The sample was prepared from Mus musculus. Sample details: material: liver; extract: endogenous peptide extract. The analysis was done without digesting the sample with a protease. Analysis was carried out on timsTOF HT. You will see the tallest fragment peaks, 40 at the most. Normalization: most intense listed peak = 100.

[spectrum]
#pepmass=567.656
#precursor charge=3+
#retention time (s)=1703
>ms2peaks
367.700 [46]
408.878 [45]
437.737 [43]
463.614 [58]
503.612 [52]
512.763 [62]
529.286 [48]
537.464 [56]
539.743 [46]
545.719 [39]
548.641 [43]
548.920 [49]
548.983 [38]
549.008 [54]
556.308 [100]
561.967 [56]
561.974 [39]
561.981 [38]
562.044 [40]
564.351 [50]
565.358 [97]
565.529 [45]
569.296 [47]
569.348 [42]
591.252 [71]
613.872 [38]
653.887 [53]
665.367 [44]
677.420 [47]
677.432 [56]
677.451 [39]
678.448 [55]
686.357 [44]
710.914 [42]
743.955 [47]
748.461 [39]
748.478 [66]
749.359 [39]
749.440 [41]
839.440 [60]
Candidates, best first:
* GSHKITQSNAILRYI [weak]
* GSHKITQSNAILRYL [weak]
Precursor neutral mass: 1699.946 Da
Ion assignments for the leading candidate: y4 564.351, y5 +I 677.432, y6 +A 748.478, b8 839.440, b10^2 +NA 512.763, b11^2 +I 569.296, b7-H2O^2 367.700, precursor-NH3^3 561.981